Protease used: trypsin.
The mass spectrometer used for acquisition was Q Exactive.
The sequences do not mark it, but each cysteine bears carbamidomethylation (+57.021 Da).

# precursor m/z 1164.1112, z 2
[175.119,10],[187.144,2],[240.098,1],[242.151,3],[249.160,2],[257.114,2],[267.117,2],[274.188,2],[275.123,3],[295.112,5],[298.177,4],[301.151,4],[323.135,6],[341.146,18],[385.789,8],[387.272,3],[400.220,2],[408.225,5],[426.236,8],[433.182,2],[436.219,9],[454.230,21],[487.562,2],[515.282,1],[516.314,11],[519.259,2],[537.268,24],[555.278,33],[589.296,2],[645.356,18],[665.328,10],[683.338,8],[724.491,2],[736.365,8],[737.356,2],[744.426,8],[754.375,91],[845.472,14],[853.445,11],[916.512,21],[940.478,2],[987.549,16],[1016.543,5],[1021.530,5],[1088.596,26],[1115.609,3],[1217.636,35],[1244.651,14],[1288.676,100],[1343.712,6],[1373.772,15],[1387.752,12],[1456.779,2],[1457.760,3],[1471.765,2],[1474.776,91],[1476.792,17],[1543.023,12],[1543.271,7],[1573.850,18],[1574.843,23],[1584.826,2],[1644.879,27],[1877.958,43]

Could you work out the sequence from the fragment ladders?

The precursor m/z of 1164.1112 at charge 2+ translates to a neutral mass of 2326.208 Da.

Starting from water plus a proton (19.018), the y series reads from the C-terminus:
y1 175.119: +156.101 = R
y2 274.188: +99.069 = V
y3 387.272: +113.084 = L/I
y4 516.314: +129.042 = E
y5 645.356: +129.042 = E
y6 744.426: +99.070 = V
y7 845.472: +101.046 = T
y8 916.512: +71.040 = A
y9 987.549: +71.037 = A
y10 1088.596: +101.047 = T
y11 1217.636: +129.040 = E
y12 1288.676: +71.040 = A
y13 1387.752: +99.076 = V
y14 1474.776: +87.024 = S
y15 1573.850: +99.074 = V
y16 1644.879: +71.029 = A
Subtract the last y ion from the whole peptide (MH+): 682.34 = a gap, not read here

b series, N-terminal residue first, counted from a proton (1.007):
b? 240.098: +239.091 = a gap, not read here
b? 341.146: +101.048 = T
b? 454.230: +113.084 = L/I
b? 555.278: +101.048 = T
b? 683.338: +128.060 = Q
b? 754.375: +71.037 = A
b? 853.445: +99.070 = V
b? 940.478: +87.033 = S

Combined: {239.091}TLTQAVSVAETAATVEELVR. These steps give only the mass of each gap. Each L may be isoleucine.

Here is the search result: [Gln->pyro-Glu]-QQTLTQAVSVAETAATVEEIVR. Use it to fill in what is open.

Gap 239.091 -> [Gln->pyro-Glu]-QQ (239.091)
Calculated mass 2326.202 Da; observed 2326.208 Da.

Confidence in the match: 99%
Fragment ions:
- 175.119: y1
- 240.098: b2
- 274.188: y2
- 301.151: TQA internal
- 323.135: b3-H2O
- 341.146: b3
- 387.272: y3
- 400.220: TQAV internal
- 426.236: a4
- 436.219: b4-H2O
- 454.230: b4
- 516.314: y4
- 537.268: b5-H2O
- 555.278: b5
- 645.356: y5
- 665.328: b6-H2O
- 683.338: b6
- 736.365: b7-H2O
- 744.426: y6
- 754.375: b7
- 845.472: y7
- 853.445: b8
- 916.512: y8
- 940.478: b9
- 987.549: y9
- 1021.530: b10-H2O
- 1088.596: y10
- 1217.636: y11
- 1288.676: y12
- 1387.752: y13
- 1456.779: y14-H2O
- 1457.760: y14-NH3
- 1474.776: y14
- 1573.850: y15
- 1574.843: y15 isotope
- 1644.879: y16